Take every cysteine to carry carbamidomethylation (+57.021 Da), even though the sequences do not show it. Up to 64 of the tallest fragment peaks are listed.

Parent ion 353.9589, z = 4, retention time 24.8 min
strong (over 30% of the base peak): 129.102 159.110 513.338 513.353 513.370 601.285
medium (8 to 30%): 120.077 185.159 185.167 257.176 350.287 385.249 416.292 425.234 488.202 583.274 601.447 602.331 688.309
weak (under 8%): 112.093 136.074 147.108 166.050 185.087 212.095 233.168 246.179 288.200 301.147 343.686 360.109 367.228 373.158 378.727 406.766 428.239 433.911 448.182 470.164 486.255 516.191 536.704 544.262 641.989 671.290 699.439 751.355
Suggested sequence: IKEDDISVPLRK 99%
Mods: none | Formula: C62H109N17O20 | Bonds covered: 7 of 11 | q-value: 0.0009 | Measured neutral mass: 1411.806 Da
Labelled peaks:
y4+ 513.35
b5+ 601.29
y1-H2O+ 129.10
y4++ 257.18
y3+ 416.29
internal KEDD 488.20
b5-H2O+ 583.27
y1+ 147.11
b5++ 301.15
y7++ 406.77
y11+++ 433.91
b4+ 486.26
y6+ 699.44

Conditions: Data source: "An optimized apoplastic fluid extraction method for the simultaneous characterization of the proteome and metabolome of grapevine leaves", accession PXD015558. Sample from Vitis vinifera. Conditions of this sample: material: leaf apoplastic fluid; extract: apoplastic proteins, methanol/ammonium acetate precipitated, in-gel trypsin digest. The digestion used trypsin. Data were collected on TripleTOF 6600.